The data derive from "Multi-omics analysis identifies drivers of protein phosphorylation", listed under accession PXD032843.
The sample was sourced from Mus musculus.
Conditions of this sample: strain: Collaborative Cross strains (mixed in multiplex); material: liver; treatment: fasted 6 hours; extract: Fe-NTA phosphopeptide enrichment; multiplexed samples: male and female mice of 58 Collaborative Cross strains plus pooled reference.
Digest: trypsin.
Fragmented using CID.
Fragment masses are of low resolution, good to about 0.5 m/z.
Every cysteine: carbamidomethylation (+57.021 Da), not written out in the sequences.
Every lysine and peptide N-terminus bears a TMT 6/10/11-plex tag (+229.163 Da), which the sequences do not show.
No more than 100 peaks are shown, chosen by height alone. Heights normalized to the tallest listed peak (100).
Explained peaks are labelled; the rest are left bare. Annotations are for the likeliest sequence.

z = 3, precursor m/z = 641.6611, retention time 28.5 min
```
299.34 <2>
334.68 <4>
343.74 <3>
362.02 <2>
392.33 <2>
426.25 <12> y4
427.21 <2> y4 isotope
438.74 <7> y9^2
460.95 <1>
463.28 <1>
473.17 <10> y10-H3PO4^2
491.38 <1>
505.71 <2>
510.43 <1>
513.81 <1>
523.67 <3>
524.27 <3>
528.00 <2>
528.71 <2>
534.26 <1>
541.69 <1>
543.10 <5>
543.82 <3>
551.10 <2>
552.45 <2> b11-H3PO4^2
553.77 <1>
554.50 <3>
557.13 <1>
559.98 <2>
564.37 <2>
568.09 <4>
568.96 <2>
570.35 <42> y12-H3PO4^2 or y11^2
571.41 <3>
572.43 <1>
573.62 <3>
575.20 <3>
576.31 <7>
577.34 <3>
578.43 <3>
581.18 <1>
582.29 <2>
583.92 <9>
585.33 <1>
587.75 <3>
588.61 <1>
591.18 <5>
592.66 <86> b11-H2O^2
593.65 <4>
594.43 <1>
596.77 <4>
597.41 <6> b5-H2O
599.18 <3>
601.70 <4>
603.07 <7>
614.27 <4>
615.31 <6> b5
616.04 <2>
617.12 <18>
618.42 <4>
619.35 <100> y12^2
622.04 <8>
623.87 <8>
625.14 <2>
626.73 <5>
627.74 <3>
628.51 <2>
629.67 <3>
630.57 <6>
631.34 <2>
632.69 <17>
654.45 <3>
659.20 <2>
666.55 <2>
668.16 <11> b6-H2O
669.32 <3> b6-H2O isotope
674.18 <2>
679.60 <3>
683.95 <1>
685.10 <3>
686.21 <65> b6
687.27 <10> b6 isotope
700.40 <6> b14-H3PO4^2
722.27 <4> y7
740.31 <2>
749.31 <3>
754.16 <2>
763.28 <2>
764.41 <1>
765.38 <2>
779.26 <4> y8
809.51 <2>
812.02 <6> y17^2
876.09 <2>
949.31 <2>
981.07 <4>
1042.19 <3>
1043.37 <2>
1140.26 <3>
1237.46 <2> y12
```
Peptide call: AAAATAPPS[Phospho]PGPAQPGPR
Estimated probability: 99%
Modified residues: phosphorylation on S9
Monoisotopic mass: 1921.9614 Da
Error: +0.0 ppm
Intensity explained: 60%
Cleavages seen: 7 of 17
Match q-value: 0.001
Protein match: Sterile alpha motif domain-containing protein 1 (Samd1, D3YXK1)
Protein's organism: Mus musculus
Precursor neutral mass: 1921.961 Da
Residues whose order the peaks leave open: A2-T5, P7-S9, P12-Q14, P15-R18